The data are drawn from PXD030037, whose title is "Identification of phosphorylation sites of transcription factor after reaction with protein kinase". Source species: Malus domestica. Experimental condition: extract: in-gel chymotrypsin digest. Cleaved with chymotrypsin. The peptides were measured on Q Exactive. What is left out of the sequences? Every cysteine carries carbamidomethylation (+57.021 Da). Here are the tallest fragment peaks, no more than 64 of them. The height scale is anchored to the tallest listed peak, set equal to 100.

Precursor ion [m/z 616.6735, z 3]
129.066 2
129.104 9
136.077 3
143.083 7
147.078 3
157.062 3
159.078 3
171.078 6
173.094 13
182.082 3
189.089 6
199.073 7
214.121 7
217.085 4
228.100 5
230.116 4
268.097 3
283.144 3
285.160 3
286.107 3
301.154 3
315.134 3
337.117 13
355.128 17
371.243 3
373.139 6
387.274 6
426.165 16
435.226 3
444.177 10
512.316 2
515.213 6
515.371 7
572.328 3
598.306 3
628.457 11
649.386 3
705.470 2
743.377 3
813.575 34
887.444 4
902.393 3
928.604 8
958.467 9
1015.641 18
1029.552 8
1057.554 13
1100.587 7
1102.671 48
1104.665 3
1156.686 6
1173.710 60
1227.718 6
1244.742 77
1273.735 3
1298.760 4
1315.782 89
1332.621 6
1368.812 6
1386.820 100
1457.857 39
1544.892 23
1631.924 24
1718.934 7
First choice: ESSSAAAAASSDGKIKRVL
Match confidence: 99%
Modified residues: none
Formula: C76H134N24O29
Monoisotopic mass: 1846.9749 Da
Error: +12.9 ppm
Explained intensity: 78%
Bond coverage: 14 of 18
Order not fixed by the main ion series: E1-S2, G13-K14, R17-L19
Ion assignments:
int(AA) 143.083
int(SA) 159.078
a2 189.089
b2-18 199.073
int(AAA) 214.121
b2 217.085
int(SAA) 230.116
int(AAAA) 285.160
b3-18 286.107
int(DGK) 301.154
b4-18 373.139
y3 387.274
b5-18 444.177
b6-18 515.213
y4 515.371
y5 628.457
y13-18^2 649.386
y7 813.575
b11-18 902.393
y8 928.604
y9 1015.641
y10 1102.671
y11-17 1156.686
y11 1173.710
y12-17 1227.718
y12 1244.742
y13-17 1298.760
y13 1315.782
y14-18 1368.812
y14 1386.820
y15 1457.857
y16 1544.892
y17 1631.924